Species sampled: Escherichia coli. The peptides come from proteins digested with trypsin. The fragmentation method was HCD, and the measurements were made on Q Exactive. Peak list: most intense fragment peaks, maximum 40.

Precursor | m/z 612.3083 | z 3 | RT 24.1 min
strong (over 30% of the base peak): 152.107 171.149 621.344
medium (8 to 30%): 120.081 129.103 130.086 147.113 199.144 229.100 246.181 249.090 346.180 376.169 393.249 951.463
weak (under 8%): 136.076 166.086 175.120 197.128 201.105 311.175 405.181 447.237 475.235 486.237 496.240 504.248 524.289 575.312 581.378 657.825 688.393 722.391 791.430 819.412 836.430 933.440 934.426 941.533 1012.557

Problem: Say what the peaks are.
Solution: 147.113 -> y1 | 246.181 -> y2 | 393.249 -> y3 | 197.128 -> y3++ | 524.289 -> y4 | 621.344 -> y5 | 311.175 -> y5++ | 722.391 -> y6 | 836.430 -> y7 | 951.463 -> y8 | 199.144 -> b2 | 346.180 -> b3 | 504.248 -> b5 | 129.103 -> y1-H2O | 130.086 -> y1-NH3 | 819.412 -> y7-NH3 | 934.426 -> y8-NH3 | 657.825 -> y11-NH3++ | 486.237 -> b5-H2O | 171.149 -> a2 | 201.105 -> int(PM-CO) | 229.100 -> int(PM) | 249.090 -> int(M(ox)T) | 376.169 -> int(PMF) | 405.181 -> int(VM(ox)TG) | 475.235 -> int(PMFV) | 496.240 -> int(PSK(cr)D) | 120.081 -> F immonium

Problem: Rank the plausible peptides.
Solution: VVM(ox)TGPSK(cr)DNTPMFVK (99%)

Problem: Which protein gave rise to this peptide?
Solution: Glyceraldehyde-3-phosphate dehydrogenase A (gapA, P0A9B4), residues 117 to 132.